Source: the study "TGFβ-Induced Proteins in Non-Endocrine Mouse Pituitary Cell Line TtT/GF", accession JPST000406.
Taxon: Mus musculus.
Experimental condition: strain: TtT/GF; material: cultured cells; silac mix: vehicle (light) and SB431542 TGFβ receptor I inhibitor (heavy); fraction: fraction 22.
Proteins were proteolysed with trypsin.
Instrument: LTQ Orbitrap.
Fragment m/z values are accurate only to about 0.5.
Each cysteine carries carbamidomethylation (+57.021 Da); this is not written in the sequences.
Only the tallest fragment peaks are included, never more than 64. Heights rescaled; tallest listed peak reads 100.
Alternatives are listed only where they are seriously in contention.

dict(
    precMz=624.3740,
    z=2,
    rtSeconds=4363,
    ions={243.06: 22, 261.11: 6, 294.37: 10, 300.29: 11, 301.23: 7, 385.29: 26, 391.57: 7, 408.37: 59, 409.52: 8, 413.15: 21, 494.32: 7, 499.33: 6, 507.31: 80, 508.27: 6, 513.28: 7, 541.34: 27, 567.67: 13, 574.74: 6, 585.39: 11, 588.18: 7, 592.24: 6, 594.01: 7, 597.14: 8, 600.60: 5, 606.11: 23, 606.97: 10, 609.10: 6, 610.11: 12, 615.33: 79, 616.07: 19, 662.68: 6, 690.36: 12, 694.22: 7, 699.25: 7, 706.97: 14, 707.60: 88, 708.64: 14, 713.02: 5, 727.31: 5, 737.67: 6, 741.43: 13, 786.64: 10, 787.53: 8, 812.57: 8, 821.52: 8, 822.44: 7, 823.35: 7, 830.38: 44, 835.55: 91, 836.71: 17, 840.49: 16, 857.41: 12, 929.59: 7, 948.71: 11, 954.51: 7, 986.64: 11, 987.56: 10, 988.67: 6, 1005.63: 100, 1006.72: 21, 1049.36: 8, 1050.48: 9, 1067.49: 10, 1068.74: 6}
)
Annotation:
ion	m/z
y2+ +FK	294.37
y5+ +RWA	707.60
y6+ +K	835.55
y7+ +L	948.71
b2+ +LW	300.29
b3+ +L	413.15
b4+ +K	541.34
b7+ +RWA	954.51
y5-NH3+	690.36
a3+	385.29
prec-H2O++	615.33
y5+ 13C	708.64
y6+ 13C	836.71
Candidates, best first:
- LWLKRWAFK (confidence 95%)
Modified residues: none; Chemical formula: C64H94N16O10; Mass error: -0.3 ppm; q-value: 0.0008; Observed mass: 1246.733 Da; Order not fixed by the main ion series: L1-W2, R5-A7, F8-K9